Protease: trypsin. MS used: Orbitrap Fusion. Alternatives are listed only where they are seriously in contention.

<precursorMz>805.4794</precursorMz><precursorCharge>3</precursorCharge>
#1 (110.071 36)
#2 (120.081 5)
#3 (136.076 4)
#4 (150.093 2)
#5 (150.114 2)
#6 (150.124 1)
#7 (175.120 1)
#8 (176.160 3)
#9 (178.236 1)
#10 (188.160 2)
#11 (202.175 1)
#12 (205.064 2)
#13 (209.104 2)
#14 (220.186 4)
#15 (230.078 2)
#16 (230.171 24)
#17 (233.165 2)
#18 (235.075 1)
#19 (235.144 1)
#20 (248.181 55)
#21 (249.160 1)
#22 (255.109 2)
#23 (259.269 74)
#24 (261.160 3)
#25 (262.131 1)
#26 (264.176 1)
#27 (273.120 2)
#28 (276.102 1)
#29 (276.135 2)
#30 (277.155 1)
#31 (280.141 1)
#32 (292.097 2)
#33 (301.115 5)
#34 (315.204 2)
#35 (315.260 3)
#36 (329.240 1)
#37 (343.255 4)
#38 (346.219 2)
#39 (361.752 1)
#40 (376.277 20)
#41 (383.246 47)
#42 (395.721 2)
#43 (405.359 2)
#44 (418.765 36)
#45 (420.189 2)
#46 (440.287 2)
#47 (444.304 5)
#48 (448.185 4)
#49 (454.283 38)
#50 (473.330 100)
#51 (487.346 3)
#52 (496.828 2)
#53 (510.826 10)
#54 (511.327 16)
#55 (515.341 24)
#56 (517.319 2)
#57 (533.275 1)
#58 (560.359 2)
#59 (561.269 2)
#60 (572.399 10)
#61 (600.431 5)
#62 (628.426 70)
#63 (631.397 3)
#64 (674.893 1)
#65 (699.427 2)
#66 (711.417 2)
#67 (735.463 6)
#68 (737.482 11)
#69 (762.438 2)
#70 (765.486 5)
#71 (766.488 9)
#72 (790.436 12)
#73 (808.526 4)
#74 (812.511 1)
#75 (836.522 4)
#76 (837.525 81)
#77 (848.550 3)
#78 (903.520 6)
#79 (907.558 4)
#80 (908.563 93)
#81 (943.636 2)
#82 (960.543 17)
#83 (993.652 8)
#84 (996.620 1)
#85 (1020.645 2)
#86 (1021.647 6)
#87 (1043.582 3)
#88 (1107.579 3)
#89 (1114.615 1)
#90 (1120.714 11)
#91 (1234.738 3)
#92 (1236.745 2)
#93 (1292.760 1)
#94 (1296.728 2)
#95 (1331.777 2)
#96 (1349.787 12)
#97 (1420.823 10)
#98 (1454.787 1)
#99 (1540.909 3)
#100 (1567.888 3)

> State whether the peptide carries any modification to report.
The answer is yes: a TMT 6/10/11-plex tag on the N-terminus, deamidation on N10 and a TMT 6/10/11-plex tag on K19.

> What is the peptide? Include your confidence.
(+229.16)-LTALHAALVN(+0.98)GGAFLYVPK(+229.16) (98%)

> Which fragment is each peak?
H immonium (110.07) | F immonium (120.08) | Y immonium (136.08) | internal HA (209.10) | internal N(+0.98)GG (230.08) | whole tag (230.17) | internal FL-CO (233.17) | internal LY-CO (249.16) | internal FL (261.16) | internal GAF (276.14) | internal LY (277.16) | internal HAA (280.14) | internal N(+0.98)GGA (301.12) | a(1) (315.26) | b(1) (343.26) | y(1) (376.28) | b(5)(2+) (383.25) | b(6)(2+) (418.77) | b(2) (444.30) | b(7)(2+) (454.28) | y(2) (473.33) | a(3) (487.35) | b(8)(2+) (510.83) | b(3) (515.34) | b(9)(2+) (560.36) | y(3) (572.40) | a(4) (600.43) | b(4) (628.43) | b(12)(2+) (674.89) | y(4) (735.46) | b(5) (765.49) | a(6) (808.53) | b(6) (836.52) | y(5) (848.55) | b(7) (907.56) | b(8) (1020.65) | b(10) (1234.74)